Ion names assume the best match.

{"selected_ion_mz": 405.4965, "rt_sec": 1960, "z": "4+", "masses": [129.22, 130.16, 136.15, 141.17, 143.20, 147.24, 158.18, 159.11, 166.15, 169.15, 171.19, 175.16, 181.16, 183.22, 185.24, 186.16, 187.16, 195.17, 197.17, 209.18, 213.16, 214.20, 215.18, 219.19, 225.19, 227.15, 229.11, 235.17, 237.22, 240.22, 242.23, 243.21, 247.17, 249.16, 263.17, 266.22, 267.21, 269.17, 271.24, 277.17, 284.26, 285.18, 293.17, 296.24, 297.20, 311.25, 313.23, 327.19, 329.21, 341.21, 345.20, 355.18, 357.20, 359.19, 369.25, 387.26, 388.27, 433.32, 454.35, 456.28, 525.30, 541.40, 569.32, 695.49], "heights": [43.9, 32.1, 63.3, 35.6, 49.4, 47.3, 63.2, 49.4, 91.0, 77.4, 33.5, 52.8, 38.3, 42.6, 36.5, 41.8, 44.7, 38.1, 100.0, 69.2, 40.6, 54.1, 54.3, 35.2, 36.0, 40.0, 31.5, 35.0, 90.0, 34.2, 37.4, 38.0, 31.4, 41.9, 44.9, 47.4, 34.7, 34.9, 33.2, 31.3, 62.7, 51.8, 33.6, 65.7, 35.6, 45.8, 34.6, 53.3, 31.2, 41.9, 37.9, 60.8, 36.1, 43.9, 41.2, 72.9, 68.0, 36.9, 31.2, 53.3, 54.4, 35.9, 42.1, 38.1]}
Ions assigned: y1 +K 147.24; y2 +H 284.26; y3 +A 355.18; y4 +V 454.35; y5 +A 525.30; y7 +GI 695.49; b2 +KL 242.23; b3 +D 357.20; b4 +V 456.28; b5 +I 569.32; a2 214.20; a3 329.21
Ranked matches:
#1 KLDVIVNAAGIAVAHK	firm
Modified residues: none | Molecular formula: C73H127N21O20 | Calculated monoisotopic mass: 1617.9566 Da | Matched intensity: 18% | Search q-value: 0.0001 | Protein match: 3-hydroxyacyl-CoA dehydrogenase type-2 (725274, A0A7M7G1R7) | Species: Apis mellifera | Order taken from the database: K1-L2, V6-A9, G10-I11

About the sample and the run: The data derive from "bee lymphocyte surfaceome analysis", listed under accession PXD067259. The sample was prepared from Apis mellifera. The protease used was trypsin. Recorded with HCD fragmentation (instrument: Orbitrap Exploris 240). The fragment scans are low resolution (about ±0.5 m/z).